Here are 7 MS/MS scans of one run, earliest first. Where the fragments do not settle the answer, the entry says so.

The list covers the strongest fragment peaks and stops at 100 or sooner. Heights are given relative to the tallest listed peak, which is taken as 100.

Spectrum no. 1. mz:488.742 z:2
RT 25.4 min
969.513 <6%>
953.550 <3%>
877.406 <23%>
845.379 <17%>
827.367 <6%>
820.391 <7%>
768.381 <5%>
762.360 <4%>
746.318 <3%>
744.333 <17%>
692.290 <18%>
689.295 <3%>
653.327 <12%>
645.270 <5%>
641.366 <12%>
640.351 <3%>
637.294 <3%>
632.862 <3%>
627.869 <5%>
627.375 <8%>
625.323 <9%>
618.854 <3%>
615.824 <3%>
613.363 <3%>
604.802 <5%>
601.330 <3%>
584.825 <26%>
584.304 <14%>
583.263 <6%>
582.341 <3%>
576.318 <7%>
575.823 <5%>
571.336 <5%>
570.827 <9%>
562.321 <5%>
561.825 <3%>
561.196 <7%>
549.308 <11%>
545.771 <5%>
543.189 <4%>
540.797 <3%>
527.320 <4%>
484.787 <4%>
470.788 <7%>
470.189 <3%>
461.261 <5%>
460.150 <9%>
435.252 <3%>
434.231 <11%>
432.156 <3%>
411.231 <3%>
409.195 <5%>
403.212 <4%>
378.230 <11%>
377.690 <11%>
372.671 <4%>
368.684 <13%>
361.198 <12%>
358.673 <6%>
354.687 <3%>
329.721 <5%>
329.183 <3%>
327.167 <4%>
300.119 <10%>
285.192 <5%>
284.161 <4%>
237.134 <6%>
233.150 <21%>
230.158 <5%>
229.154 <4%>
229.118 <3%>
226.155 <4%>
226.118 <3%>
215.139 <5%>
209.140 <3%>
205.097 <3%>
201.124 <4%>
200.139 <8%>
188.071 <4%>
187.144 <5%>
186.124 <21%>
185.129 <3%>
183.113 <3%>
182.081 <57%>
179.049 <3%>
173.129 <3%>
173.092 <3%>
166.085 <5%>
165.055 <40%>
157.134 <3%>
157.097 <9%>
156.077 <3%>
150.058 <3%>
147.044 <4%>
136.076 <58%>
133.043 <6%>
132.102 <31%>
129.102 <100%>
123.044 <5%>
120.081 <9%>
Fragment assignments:
mz,ion
132.102,y1
233.150,y2
692.290,y6
820.391,y7
877.406,y8
157.097,b2
285.192,b3
584.304,b6
744.333,b7
372.671,b7 2+
845.379,b8
215.139,y2-H2O
183.113,b4-NH3 2+
827.367,b8-H2O
129.102,a2
300.119,internal PSD
460.150,internal PSDC[+57.0215]
561.196,internal PSDC[+57.0215]T
133.043,immonium C(cam)
Putative IDs:
#1 VGKPSDC[+57.0215]TL, 95%
Explained intensity: 35%
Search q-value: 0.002
Observed mass: 975.469 Da
Order not fixed by the main ion series: P4-D6

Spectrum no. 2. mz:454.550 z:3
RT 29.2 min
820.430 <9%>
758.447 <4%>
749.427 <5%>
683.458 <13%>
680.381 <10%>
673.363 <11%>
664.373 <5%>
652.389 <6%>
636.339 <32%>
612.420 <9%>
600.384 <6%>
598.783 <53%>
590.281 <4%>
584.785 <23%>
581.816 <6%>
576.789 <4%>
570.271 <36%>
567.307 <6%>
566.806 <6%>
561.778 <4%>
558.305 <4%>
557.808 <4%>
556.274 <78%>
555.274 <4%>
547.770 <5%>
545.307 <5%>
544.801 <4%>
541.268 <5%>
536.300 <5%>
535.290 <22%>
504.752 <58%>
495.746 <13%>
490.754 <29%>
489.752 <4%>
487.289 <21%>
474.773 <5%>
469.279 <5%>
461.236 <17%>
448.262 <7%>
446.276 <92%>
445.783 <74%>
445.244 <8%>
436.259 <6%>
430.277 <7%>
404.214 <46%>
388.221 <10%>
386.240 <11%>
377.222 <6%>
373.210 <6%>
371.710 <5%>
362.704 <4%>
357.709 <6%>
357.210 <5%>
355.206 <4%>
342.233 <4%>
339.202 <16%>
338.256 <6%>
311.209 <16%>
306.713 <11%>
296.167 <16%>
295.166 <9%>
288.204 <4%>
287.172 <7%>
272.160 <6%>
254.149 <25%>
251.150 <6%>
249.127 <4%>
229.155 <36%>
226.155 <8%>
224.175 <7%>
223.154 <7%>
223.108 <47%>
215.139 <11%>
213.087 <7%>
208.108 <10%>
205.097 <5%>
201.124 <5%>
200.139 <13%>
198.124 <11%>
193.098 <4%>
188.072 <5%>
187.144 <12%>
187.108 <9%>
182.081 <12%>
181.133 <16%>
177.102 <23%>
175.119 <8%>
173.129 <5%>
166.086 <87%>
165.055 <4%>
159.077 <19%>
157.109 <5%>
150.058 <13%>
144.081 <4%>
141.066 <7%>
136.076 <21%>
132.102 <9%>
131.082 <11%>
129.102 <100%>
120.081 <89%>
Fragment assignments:
mz,ion
166.086,y1
223.108,y2
404.214,b7 2+
461.236,b8 2+
504.752,b9 2+
570.271,b10 2+
598.783,b11 2+
205.097,y2-H2O
495.746,b9-H2O 2+
120.081,immonium F
Putative IDs:
#1 RQPRGPDNSMGF, 90%
Explained intensity: 28%
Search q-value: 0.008
Observed mass: 1360.628 Da
Order not fixed by the main ion series: R1-D7

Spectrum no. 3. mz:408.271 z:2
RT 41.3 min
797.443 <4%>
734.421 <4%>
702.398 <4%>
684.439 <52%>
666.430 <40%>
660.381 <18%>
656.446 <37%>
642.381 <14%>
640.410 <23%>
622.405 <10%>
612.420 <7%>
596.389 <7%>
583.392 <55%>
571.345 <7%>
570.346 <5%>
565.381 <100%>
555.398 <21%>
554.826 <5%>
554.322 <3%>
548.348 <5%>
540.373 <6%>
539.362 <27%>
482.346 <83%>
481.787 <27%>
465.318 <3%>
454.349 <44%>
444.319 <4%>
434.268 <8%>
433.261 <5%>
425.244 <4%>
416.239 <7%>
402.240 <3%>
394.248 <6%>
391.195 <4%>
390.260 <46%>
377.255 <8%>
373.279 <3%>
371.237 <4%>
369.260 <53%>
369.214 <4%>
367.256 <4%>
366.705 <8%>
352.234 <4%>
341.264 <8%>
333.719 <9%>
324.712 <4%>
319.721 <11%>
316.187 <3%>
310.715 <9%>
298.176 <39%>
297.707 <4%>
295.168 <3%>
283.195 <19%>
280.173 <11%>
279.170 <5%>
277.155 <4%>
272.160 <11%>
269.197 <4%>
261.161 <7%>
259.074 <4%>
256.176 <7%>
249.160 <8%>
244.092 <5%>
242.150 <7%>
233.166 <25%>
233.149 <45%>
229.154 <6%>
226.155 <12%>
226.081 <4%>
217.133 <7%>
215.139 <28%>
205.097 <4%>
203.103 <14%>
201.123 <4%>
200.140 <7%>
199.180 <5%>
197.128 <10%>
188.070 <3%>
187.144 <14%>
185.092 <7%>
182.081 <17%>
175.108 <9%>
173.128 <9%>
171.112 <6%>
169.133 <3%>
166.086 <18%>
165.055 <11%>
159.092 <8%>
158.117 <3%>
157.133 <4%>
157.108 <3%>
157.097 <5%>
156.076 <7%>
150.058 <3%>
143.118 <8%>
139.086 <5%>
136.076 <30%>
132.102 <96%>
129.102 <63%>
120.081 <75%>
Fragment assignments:
mz,ion
132.102,y1
233.149,y2
256.176,b2
369.260,b3
482.346,b4
583.392,b5
684.439,b6
215.139,y2-H2O
316.187,y3-H2O
352.234,b3-NH3
465.318,b4-NH3
233.166,b4-NH3 2+
565.381,b5-H2O
283.195,b5-H2O 2+
666.430,b6-H2O
333.719,b6-H2O 2+
341.264,a3
454.349,a4
555.398,a5
656.446,a6
175.108,internal TT-CO
185.092,internal TT-H2O
203.103,internal TT
Putative IDs:
#1 RVLITTL, 90%
Explained intensity: 49%
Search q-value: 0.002
Observed mass: 814.527 Da
Order not fixed by the main ion series: R1-V2

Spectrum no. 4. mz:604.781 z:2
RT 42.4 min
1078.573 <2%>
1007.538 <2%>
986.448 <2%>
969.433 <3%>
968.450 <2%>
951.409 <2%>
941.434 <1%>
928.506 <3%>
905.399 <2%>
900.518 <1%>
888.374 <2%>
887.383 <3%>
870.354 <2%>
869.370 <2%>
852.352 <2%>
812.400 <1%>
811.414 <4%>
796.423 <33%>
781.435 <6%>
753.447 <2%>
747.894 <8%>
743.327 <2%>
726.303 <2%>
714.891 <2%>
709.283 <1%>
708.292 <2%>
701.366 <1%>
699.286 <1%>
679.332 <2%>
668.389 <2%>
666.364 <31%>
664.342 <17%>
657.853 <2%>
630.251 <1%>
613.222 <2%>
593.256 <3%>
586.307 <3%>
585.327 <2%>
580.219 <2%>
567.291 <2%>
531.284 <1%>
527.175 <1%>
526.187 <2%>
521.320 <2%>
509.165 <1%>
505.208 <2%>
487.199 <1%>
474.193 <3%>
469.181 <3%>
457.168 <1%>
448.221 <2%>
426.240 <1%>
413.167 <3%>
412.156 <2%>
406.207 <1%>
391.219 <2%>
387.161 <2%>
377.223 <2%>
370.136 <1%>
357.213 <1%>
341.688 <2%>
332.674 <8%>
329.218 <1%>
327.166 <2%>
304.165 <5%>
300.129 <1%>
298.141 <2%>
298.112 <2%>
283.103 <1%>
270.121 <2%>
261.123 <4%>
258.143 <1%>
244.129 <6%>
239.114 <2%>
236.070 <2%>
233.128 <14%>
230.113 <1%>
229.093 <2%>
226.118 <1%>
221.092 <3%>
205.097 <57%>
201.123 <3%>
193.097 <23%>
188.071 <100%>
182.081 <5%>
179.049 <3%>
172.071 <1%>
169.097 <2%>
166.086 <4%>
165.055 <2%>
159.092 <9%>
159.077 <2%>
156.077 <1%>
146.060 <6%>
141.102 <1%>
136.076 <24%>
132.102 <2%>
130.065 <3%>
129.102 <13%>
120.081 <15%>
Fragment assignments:
mz,ion
205.097,y1
304.165,y2
448.221,y4
159.077,b2
387.161,b4
474.193,b5
905.399,b10
370.136,b4-NH3
457.168,b5-NH3
630.251,b7-H2O
743.327,b8-H2O
887.383,b10-H2O
888.374,b10-NH3
986.448,b11-H2O
159.092,immonium W
Putative IDs:
#1 GTNNSSSISGVW, 95%
Explained intensity: 17%
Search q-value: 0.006
Observed mass: 1207.547 Da
Order not fixed by the main ion series: G1-T2, S6-I8, S9-G10

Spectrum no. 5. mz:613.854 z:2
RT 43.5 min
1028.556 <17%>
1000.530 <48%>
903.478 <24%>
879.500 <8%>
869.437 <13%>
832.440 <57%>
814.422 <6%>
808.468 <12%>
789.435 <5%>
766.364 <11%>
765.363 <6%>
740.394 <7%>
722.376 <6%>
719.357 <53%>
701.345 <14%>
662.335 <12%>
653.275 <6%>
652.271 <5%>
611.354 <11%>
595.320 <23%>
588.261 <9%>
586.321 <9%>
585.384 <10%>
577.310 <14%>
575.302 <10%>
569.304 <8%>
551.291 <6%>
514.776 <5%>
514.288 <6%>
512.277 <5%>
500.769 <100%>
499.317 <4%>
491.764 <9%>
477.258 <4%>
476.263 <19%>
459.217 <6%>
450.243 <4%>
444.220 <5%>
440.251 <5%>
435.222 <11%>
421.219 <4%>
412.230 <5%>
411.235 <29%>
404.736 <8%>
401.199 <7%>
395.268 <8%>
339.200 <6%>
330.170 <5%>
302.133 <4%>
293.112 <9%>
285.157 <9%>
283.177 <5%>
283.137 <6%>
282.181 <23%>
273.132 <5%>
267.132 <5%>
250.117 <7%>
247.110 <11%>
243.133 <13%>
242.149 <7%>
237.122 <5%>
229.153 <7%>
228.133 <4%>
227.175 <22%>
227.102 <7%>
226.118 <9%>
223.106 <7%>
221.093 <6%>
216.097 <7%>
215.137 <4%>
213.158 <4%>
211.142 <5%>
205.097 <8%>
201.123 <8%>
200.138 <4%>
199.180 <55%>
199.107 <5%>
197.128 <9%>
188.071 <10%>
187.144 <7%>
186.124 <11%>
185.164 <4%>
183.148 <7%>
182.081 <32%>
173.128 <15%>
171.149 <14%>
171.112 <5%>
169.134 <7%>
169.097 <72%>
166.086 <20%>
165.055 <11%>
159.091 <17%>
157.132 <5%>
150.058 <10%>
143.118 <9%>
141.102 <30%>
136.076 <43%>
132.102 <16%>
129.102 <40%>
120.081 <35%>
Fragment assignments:
mz,ion
132.102,y1
575.302,y5
662.335,y6
719.357,y7
832.440,y8
903.478,y9
1000.530,y10
500.769,y10 2+
227.175,b2
395.268,b4
243.133,y2-H2O
701.345,y7-H2O
814.422,y8-H2O
491.764,y10-H2O 2+
199.180,a2
242.149,internal ALG
282.181,internal LPA
339.200,internal PALG
Putative IDs:
#1 ILPALGSGKEEL, 99%
Explained intensity: 35%
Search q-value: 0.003
Observed mass: 1225.693 Da
Order not fixed by the main ion series: G8-E11

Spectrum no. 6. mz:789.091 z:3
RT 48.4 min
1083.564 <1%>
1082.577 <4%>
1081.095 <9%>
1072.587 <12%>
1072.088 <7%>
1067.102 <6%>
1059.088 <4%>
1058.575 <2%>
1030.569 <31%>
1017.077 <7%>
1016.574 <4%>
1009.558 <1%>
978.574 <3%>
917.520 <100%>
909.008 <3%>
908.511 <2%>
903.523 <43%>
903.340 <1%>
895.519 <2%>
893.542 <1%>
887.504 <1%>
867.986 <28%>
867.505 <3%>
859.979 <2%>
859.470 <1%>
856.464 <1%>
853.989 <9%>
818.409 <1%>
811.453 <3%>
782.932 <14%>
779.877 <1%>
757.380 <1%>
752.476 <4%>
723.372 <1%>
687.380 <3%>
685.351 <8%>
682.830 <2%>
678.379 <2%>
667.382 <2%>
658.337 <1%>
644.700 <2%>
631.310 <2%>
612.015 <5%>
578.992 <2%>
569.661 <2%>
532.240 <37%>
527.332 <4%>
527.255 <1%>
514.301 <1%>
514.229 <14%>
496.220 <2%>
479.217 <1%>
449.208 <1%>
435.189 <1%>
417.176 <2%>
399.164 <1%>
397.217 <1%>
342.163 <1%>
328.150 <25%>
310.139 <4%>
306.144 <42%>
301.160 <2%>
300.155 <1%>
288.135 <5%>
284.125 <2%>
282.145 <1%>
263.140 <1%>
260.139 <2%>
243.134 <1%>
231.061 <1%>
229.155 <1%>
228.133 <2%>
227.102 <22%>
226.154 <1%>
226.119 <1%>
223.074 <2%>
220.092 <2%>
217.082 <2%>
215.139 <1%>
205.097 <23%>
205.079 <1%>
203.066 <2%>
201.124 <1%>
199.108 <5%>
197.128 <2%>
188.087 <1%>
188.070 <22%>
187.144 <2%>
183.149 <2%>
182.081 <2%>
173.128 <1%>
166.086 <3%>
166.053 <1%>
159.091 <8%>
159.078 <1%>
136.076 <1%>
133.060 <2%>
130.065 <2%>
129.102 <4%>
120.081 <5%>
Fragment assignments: nothing assigned
Putative IDs: no confident match
Observed mass: 2364.251 Da

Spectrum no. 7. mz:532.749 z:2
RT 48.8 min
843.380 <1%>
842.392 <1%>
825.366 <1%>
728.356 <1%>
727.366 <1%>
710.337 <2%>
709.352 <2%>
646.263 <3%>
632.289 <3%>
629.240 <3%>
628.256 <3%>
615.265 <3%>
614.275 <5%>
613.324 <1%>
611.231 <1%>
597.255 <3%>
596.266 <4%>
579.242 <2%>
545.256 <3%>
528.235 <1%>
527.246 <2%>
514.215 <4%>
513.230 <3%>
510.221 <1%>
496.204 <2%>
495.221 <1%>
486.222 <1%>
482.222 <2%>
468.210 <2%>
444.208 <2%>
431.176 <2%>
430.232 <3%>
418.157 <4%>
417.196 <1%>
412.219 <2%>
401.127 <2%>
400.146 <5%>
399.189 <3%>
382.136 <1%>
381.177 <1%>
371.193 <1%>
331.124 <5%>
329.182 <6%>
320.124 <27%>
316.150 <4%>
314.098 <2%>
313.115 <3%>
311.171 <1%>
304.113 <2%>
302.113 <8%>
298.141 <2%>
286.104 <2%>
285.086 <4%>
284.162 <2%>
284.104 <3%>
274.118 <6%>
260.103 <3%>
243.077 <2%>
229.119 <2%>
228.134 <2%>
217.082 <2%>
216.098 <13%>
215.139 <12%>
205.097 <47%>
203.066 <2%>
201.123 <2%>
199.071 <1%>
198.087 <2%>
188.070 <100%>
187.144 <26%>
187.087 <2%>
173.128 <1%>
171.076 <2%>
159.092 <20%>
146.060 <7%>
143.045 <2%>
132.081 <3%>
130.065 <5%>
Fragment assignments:
mz,ion
205.097,y1
320.124,y2
215.139,b2
329.182,b3
430.232,b4
545.256,b5
632.289,b6
187.087,y1-H2O
302.113,y2-H2O
311.171,b3-H2O
412.219,b4-H2O
527.246,b5-H2O
528.235,b5-NH3
614.275,b6-H2O
615.265,b6-NH3
727.366,b7-H2O
842.392,b8-H2O
843.380,b8-NH3
187.144,a2
173.128,internal SL-CO
198.087,internal NT-H2O
199.071,internal TD-H2O
201.123,internal SL
203.066,internal DS
216.098,internal NT
217.082,internal TD
228.134,internal LN
229.119,internal LD
286.104,internal TDS-H2O
298.141,internal DSL-H2O
304.113,internal TDS
313.115,internal NTD-H2O
316.150,internal DSL
331.124,internal NTD
417.196,internal TDSL
418.157,internal NTDS
431.176,internal DSLD
444.208,internal LNTD
159.092,immonium W
Putative IDs:
#1 TLNTDSLDW, 99%
Explained intensity: 54%
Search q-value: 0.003
Observed mass: 1063.483 Da
Order not fixed by the main ion series: T1-L2

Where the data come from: Species sampled: Homo sapiens. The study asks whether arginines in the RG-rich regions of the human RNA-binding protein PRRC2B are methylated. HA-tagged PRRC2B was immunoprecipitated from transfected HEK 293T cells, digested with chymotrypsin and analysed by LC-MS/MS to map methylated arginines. Conditions of this sample: strain: HEK 293T; extract: chymotrypsin digest. Enzymatic digestion was performed using chymotrypsin. Acquisition details: instrument Q Exactive, fragmentation HCD.